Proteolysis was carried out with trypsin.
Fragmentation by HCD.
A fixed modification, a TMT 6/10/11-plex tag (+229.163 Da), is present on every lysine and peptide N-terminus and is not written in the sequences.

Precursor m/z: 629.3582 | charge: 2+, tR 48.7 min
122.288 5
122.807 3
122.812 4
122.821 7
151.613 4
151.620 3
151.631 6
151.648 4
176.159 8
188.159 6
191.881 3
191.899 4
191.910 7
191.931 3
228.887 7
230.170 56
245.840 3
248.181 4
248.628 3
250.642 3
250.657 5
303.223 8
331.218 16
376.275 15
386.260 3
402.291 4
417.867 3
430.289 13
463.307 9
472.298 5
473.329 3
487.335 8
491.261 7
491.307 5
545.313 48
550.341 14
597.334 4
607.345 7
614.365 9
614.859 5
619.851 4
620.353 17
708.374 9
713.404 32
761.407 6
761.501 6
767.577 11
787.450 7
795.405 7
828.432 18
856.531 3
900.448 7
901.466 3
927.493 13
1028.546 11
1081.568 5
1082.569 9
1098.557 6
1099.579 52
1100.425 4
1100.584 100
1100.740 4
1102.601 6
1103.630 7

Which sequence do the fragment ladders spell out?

With a charge of 2+, the precursor at m/z 629.3582 amounts to 1256.702 Da as a neutral molecule.

The y series is read from the C-terminus and starts from water plus a proton (19.018):
y1 376.275: +357.257 = K(+229.16)
y2 463.307: +87.032 = S
y3 550.341: +87.034 = S
y4 713.404: +163.063 = Y
y5 828.432: +115.028 = D
y6 927.493: +99.061 = V
Taking the last y ion from MH+ leaves 330.22 = T with the terminal +229.16

b-ion ladder, read starting at the N-terminus, from a single proton (1.007):
b1 331.218: +330.211 = T with the terminal +229.16
b2 430.289: +99.071 = V
b3 545.313: +115.024 = D
b4 708.374: +163.061 = Y
b5 795.405: +87.031 = S
Whole peptide (MH+, less water) minus the last b ion: 444.29 = perhaps K(+229.16) + S (order unknown)

The matched peptide is TVDYSSK, calculated mass 1256.702 Da.

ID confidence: 99%
Interpreted peaks:
376.275  y(1)
463.307  y(2)
550.341  y(3)
713.404  y(4)
828.432  y(5)
927.493  y(6)
331.218  b(1)
430.289  b(2)
545.313  b(3)
708.374  b(4)
795.405  b(5)
303.223  a(1)
402.291  a(2)
620.353  parent-H2O++
230.170  tag ion